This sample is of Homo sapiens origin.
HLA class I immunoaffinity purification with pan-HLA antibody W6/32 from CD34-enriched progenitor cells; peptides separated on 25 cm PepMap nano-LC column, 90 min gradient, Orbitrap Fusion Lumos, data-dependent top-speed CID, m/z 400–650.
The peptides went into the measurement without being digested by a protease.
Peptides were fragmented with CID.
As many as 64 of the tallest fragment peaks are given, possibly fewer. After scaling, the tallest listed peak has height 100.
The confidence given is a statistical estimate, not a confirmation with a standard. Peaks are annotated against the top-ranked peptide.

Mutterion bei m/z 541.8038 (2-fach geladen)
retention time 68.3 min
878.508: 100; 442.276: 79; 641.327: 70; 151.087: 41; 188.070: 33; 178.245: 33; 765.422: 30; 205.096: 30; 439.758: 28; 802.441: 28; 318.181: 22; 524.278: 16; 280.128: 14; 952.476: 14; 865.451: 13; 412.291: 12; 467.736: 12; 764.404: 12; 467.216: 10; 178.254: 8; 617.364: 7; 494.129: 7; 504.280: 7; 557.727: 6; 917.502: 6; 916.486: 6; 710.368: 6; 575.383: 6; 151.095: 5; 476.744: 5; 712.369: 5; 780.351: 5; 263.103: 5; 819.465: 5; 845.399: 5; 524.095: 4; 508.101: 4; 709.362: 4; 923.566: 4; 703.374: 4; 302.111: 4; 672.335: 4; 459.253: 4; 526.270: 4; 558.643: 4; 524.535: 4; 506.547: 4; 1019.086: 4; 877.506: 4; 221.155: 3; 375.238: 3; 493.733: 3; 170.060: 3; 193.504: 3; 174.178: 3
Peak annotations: y1 = 205.10; y2 = 318.18; b8++ = 439.76; b4 = 442.28; y4-H2O = 526.27; y5 = 641.33; y6 = 712.37; b7 = 765.42; b8 = 878.51
Candidate: RTLAPPELW, 99%
Modifications: none | Molecular formula: C51H79N13O13 | Calculated mass: 1081.5920 Da | Mass error: +0.9 ppm | Share of listed intensity explained: 48% | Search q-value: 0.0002
Apparently also in the isolation window: KVFELM(ox)TSL, charge 2, m/z 542.29; its peaks: b3 = 375.24; y4 = 467.22; b4 = 504.28; b5 = 617.36; b6 = 764.40; b7 = 865.45; b8 = 952.48